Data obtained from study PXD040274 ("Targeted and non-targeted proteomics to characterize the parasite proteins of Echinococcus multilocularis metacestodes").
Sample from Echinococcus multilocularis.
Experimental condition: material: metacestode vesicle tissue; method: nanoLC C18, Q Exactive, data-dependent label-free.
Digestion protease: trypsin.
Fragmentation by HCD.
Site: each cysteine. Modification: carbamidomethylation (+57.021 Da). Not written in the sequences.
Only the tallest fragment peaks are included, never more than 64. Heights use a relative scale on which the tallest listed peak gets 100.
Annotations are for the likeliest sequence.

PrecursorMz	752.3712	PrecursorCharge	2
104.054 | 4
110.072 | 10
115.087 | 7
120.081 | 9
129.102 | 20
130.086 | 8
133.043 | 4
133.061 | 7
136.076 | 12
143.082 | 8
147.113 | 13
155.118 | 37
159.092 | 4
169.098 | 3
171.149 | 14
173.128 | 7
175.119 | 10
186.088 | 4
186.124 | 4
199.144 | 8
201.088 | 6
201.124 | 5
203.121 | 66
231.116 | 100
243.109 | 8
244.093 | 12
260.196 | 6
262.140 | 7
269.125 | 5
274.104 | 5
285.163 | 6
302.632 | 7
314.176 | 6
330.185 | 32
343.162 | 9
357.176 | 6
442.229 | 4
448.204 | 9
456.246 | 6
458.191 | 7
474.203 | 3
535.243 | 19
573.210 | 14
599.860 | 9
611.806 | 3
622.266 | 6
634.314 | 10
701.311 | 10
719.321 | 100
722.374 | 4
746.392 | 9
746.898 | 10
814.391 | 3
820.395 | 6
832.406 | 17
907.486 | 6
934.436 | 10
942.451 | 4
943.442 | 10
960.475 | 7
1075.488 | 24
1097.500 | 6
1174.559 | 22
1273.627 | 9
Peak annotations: 147.113 y1 +K, 262.140 y2 +D, 448.204 y4 +GE, 622.266 y6 +SS, 719.321 y7 +P, 832.406 y8 +L, 1075.488 y10 +DQ, 1174.559 y11 +V, 1273.627 y12 +V, 231.116 b2 +VM, 330.185 b3 +V, 129.102 y1-H2O, 130.086 y1-NH3, 701.311 y7-H2O, 814.391 y8-H2O, 942.451 y9-H2O, 943.442 y9-NH3, 203.121 a2, 171.149 internal VV-CO, 199.144 internal VV, 244.093 internal DQ, 274.104 internal SGE, 343.162 internal VDQ, 357.176 internal DQL, 442.229 internal VVDQ, 456.246 internal VDQL, 458.191 internal PSSGE, 104.054 Imm-M
Shortlist:
1. VMVVDQLPSSGEDK (prob. 0.99)
Mods: none
Molecular formula: C63H106N16O24S
Monoisotopic mass: 1502.7287 Da
Precursor mass error: -0.5 ppm
Bond coverage: 9 of 13
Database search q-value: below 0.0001
Residues the ladder does not order: V1-M2, D5-Q6, G11-E12